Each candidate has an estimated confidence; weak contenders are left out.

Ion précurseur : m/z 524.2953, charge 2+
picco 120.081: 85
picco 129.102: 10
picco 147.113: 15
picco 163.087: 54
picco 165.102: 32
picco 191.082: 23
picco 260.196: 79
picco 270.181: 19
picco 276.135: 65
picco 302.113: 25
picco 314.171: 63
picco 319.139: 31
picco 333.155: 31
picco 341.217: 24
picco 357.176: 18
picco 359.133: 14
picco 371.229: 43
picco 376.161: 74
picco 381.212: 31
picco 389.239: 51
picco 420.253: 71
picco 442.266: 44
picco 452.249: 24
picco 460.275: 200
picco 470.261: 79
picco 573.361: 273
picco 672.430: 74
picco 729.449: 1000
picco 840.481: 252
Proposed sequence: (+43.01)-FQGVIAELK, probability 80%; else another sequence or form, probability 20%
Measured neutral mass: 1046.576 Da
Fragment annotation:
120.08 → imm. F
129.10 → y(1)-H2O+
147.11 → y(1)+
163.09 → a(1)+
191.08 → b(1)+
260.20 → y(2)+
270.18 → internal GVI
302.11 → b(2)-NH3+
314.17 → internal IAE
319.14 → b(2)+
341.22 → internal GVIA
359.13 → b(3)-NH3+
371.23 → y(3)-H2O+
376.16 → b(3)+
389.24 → y(3)+
420.25 → y(8)-H2O++
442.27 → y(4)-H2O+
460.28 → y(4)+
573.36 → y(5)+
672.43 → y(6)+
729.45 → y(7)+
840.48 → y(8)-NH3+

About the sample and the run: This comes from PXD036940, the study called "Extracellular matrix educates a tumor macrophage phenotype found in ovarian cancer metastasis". The sample analysed here came from Homo sapiens. Experimental condition: clinical group: ovarian cancer metastasis; extract: ECM enrichment, urea solubilization, trypsin digest. Proteins were digested with trypsin. The instrument in this experiment was Q Exactive.